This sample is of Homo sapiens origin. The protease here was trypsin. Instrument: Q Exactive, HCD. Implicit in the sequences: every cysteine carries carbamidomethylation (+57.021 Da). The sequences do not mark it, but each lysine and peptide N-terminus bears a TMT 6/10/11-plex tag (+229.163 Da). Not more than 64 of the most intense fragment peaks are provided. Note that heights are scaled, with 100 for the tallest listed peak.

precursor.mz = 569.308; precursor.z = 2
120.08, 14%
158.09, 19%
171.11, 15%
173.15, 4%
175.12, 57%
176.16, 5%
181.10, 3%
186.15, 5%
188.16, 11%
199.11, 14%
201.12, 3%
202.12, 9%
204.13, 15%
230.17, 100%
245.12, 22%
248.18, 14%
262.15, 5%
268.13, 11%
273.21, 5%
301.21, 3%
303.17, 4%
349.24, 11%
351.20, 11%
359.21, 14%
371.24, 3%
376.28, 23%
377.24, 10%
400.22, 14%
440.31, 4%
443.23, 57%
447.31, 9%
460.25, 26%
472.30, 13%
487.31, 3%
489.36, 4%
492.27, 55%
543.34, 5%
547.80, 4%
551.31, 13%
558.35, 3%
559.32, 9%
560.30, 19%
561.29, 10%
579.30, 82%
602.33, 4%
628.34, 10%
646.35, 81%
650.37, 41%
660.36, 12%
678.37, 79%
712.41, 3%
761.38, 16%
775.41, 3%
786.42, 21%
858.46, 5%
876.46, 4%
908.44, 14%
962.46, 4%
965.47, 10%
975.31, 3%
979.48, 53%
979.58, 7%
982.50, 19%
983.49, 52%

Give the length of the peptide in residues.
It has 8 residues.

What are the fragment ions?
y1 (175.12), y2 (262.15), y4 (460.25), y5 (559.32), y6 (646.35), y7 (761.38), b1 (377.24), b2 (492.27), b3 (579.30), b4 (678.37), b5 (775.41), b6 (876.46), y1-NH3 (158.09), y2-NH3 (245.12), y4-NH3 (443.23), y6-H2O (628.34), b3-H2O (561.29), b4-H2O (660.36), b6-H2O (858.46), a1 (349.24), a3 (551.31), a4 (650.37), precursor-H2O 2+ (560.30), int(PT-CO) (171.11), int(PT-H2O) (181.10), int(PT) (199.11), F immonium (120.08), cleaved tag (230.17)

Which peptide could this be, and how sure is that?
FDSVPTSR (prob. 99%)

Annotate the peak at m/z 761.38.
The signal at m/z 761.38 corresponds to y7, namely the last 7 residues (DSVPTSR), charge 1+.

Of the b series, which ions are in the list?
b1, b2, b3, b4, b5 and b6.